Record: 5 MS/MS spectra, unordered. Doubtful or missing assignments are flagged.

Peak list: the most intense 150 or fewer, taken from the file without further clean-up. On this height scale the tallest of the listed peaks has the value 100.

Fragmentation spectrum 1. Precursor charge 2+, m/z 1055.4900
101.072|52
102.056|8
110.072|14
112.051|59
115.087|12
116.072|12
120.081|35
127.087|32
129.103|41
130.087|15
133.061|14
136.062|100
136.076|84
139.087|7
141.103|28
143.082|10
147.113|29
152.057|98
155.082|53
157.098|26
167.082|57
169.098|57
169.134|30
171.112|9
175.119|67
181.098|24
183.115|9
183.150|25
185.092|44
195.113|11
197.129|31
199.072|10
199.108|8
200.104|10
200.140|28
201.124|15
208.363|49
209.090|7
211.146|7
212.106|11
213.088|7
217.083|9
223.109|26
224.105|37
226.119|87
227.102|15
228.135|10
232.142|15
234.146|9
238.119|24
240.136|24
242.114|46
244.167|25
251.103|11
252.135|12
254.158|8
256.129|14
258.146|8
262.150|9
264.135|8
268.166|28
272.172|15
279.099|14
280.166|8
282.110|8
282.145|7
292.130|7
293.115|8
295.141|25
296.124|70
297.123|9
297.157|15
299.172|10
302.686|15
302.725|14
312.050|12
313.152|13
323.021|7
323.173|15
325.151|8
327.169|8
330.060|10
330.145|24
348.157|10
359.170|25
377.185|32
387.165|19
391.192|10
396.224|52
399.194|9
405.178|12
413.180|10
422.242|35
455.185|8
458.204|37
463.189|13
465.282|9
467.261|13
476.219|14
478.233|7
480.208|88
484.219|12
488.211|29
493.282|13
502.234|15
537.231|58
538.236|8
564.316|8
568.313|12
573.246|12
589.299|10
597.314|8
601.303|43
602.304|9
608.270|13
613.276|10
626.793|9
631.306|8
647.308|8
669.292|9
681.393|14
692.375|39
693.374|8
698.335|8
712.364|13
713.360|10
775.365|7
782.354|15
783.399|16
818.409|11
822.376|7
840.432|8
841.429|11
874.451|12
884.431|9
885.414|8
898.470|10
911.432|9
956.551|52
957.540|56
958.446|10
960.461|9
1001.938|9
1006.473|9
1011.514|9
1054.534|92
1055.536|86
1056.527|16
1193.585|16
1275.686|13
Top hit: APAVGALTS[+79.9663]ENRDVWTDAR selected as M+1
Probability correct: 20%
Runners-up: APAVGALTSENRDVWT[+79.9663]DAR selected as M+1, 15%; other, 65%
The peaks do not settle the modification site.
Neutral mass: 2108.965 Da (M+1 peak)
Marked peaks for the leading candidate:
y1 +R 175.119
y10++ 631.306
b2 +AP 169.098
b3 +A 240.136
b5 +VG 396.224
b6 +A 467.261
b8 +LT 681.393
a2 141.103
imm(E) 102.056

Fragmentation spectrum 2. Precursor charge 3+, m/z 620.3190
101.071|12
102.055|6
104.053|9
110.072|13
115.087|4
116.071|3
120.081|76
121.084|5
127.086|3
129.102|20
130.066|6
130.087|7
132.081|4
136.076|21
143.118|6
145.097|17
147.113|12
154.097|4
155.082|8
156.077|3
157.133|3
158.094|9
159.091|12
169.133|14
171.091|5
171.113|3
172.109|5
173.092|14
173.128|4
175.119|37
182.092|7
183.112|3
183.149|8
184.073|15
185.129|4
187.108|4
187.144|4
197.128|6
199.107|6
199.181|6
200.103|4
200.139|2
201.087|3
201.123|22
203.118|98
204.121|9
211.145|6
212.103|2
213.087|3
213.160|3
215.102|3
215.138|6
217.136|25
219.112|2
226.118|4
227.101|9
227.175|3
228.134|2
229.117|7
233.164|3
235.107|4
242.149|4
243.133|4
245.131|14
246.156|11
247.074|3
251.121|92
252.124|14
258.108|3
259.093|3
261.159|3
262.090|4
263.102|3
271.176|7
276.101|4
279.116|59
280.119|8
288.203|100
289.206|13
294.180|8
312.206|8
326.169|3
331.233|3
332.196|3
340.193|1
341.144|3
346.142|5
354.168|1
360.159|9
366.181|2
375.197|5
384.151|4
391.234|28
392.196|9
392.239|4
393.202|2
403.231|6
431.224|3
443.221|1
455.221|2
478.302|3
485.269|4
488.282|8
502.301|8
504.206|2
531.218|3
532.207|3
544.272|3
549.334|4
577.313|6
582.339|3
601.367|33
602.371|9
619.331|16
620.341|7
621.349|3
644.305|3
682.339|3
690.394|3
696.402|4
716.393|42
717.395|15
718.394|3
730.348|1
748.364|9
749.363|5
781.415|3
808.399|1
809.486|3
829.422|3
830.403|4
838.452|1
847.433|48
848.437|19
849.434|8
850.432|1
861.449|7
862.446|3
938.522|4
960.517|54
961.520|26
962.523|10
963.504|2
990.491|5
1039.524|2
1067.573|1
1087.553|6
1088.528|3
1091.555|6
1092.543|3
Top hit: DLQETLAPELEMIEAR selected as M+1
Probability correct: 80%
Runners-up: other, 20%
Neutral mass: 1857.935 Da (M+1 peak)
Marked peaks:
y1 +R 175.119
y2 +A 246.156
y3 +E 375.197
y4 +I 488.282
y6 +EM 748.364
y7 +L 861.449
y7++ 431.224
y8 +E 990.491
y9 +P 1087.553
y9++ 544.272
b2 +DL 229.117
y1-NH3 158.094
y6-H2O 730.348
b6-H2O 682.339
a2 201.123
imm(Q) 101.071
imm(E) 102.055
imm(M) 104.053
y6 M+1 749.363
y7 M+1 862.446

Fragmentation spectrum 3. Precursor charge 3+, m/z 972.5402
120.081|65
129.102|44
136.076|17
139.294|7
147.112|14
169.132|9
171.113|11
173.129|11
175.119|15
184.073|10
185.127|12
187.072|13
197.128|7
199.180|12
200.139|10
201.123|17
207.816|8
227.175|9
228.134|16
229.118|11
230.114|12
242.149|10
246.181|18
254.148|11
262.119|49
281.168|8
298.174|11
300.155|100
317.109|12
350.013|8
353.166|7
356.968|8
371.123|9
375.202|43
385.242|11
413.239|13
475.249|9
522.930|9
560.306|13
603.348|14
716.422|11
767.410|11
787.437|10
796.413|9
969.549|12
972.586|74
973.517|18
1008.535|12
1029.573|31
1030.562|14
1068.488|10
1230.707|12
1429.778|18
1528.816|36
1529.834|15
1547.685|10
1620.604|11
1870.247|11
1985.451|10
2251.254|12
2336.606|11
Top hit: ADIIFNILSNDAVVEASIAEILKNDVK selected as M+1
Probability correct: 50%
Runners-up: ADIIFNILSN[+0.9840]DAVVEASIAEILKNDVK, 40%
The 1 Da shift has two readings: isotope or deamidation.
Protein match: 6-phosphogluconate dehydrogenase 2 (NCU11370, A7UX45); Neutral mass: 2914.599 Da (M+1 peak)
Marked peaks for the leading candidate:
y1 +K 147.112
y2 +V 246.181
y4 +ND 475.249
y5 +K 603.348
y6 +L 716.422
y9 +AEI 1029.573
y13 1429.778
b2 +AD 187.072
b3 +I 300.155
b4 +I 413.239
b5 +F 560.306
b7 +NI 787.437
y1-H2O 129.102
b9-H2O 969.549
a4 385.242
internal-SND 317.109
internal-IFN 375.202
imm(F) 120.081

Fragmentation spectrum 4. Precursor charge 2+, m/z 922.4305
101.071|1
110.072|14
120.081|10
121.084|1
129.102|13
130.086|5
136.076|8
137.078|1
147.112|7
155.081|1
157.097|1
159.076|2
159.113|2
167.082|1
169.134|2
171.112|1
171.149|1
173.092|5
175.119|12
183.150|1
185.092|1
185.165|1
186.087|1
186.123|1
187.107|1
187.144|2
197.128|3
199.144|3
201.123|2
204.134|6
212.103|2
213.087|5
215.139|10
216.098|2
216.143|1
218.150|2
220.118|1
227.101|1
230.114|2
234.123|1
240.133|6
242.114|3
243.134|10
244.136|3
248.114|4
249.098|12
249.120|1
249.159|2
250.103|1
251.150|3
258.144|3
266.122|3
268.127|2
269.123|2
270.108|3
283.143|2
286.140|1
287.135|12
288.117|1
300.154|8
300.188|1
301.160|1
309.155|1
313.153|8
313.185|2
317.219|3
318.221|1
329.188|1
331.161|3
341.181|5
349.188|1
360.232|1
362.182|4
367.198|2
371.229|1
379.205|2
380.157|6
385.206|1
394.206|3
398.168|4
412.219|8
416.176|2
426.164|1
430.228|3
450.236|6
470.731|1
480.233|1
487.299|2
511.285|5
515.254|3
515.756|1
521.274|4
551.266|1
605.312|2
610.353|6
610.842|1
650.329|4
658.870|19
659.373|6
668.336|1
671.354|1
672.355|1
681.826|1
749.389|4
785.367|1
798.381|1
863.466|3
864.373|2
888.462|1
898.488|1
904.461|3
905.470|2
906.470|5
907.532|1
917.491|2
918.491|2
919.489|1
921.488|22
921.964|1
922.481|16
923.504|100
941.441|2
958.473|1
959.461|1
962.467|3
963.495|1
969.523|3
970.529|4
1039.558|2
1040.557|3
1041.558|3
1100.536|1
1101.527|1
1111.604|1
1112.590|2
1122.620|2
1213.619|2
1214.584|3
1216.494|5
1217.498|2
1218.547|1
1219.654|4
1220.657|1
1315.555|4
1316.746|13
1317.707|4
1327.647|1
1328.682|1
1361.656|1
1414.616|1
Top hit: none found
Neutral mass: 1842.846 Da

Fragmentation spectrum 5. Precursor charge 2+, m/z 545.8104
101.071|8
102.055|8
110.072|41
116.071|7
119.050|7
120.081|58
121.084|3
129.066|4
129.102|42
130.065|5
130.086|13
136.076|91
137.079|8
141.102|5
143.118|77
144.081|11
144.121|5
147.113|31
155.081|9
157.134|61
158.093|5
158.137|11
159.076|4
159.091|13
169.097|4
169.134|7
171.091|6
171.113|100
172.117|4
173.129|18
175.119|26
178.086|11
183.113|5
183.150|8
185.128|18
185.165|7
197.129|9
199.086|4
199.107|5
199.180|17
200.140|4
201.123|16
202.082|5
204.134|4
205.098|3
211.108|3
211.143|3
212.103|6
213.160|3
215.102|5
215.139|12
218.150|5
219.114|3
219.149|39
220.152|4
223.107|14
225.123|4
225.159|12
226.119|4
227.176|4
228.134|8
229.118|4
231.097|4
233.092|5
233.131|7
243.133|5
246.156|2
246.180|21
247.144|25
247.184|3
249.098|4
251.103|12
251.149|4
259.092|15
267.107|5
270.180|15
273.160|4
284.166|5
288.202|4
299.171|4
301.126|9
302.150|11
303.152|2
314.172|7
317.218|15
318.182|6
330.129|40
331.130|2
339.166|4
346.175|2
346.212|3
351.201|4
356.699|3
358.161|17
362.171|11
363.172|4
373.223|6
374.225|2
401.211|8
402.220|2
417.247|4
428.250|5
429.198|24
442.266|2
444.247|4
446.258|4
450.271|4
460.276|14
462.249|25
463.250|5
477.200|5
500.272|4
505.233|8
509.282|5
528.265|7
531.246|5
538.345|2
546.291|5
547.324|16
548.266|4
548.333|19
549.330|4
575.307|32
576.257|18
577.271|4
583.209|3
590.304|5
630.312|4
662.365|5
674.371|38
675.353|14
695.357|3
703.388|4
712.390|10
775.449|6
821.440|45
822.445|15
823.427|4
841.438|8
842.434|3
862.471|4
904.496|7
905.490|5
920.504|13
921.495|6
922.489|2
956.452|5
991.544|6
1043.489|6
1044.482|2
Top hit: VAVFVDE[+14.0157]AVK
Probability correct: 80%
Runners-up: VAVFVD[+14.0157]EAVK, 10%
The peaks do not settle the modification site.
Protein match: Serine hydroxymethyltransferase, cytosolic (for, P34898); Neutral mass: 1089.606 Da
Marked peaks for the leading candidate:
y1 +K 147.113
y2 +V 246.180
y3 +A 317.218
y4 +E[+14.0157] 460.276
y5 +D 575.307
y6 +V 674.371
y7 +F 821.440
y8 +V 920.504
y9 +A 991.544
b2 +VA 171.113
b3 +V 270.180
b4 +F 417.247
y1-H2O 129.102
y1-NH3 130.086
y4-H2O 442.266
y7-H2O++ 402.220
a2 143.118
internal-E[+14.0157]AV 314.172
internal-AVF 318.182
internal-DE[+14.0157]A 330.129
internal-VFV 346.212
internal-VDE[+14.0157] 358.161
internal-FVD 362.171
internal-VDE[+14.0157]A 429.198
imm(F) 120.081
imm(F) M+1 121.084
a2 M+1 144.121
b2 M+1 172.117
y2 M+1 247.184
internal-DE[+14.0157]A M+1 331.130
internal-FVD M+1 363.172
y7 M+1 822.445

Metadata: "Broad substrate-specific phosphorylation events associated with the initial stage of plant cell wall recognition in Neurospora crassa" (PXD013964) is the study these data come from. The biological source of the sample is Neurospora crassa. The enzyme used for digestion was trypsin. Instrument: Q Exactive.